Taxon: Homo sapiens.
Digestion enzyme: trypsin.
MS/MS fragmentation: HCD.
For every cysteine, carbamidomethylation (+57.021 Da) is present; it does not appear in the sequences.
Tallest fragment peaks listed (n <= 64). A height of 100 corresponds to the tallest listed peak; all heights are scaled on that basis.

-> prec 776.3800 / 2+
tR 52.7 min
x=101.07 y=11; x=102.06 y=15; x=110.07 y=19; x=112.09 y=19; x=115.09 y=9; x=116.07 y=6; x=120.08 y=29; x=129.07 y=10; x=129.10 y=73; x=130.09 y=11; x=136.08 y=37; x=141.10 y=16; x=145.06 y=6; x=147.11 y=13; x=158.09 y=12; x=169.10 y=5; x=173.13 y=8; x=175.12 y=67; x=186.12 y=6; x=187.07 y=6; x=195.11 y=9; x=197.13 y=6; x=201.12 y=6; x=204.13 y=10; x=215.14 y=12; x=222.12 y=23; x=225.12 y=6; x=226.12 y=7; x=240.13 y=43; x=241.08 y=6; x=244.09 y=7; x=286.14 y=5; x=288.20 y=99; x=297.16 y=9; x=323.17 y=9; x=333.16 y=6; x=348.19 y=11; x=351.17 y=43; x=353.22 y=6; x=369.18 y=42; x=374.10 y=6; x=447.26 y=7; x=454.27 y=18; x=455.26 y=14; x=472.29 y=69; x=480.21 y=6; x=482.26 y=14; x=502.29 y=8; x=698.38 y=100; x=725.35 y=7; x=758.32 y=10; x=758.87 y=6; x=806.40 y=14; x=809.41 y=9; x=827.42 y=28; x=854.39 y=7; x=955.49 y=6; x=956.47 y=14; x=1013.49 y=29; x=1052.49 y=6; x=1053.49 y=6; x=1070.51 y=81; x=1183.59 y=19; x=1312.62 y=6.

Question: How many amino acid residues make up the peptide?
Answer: 14 residues in total.

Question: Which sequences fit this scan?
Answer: (pyro)-QKELGGEEPEPSLR
Reliability: 90%

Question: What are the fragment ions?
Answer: 101.07 (imm(Q)), 102.06 (imm(E)), 112.09 (imm(R-NH3)), 158.09 (y1-NH3+), 173.13 (int. SL-CO), 175.12 (y1+), 187.07 (int. GE), 201.12 (int. SL), 222.12 (b2-H2O+), 240.13 (b2+), 244.09 (int. GGE), 288.20 (y2+), 351.17 (b3-H2O+), 369.18 (b3+), 454.27 (a4+), 455.26 (y4-NH3+), 472.29 (y4+), 482.26 (b4+), 698.38 (y6+), 725.35 (b7+), 809.41 (y7-H2O+), 827.42 (y7+), 854.39 (b8+), 956.47 (y8+), 1013.49 (y9+), 1052.49 (y10-H2O+), 1053.49 (y10-NH3+), 1070.51 (y10+), 1183.59 (y11+)

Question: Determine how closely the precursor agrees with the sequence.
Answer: Calculated m/z 776.3861 implies an error of -7.9 ppm.

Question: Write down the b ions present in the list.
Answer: b2, b3, b4, b7 and b8.

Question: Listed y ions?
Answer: y1, y2, y4, y6, y7, y8, y9, y10 and y11.

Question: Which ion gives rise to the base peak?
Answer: m/z 698.38 is y6+: the last 6 residues (PEPSLR), charge 1+.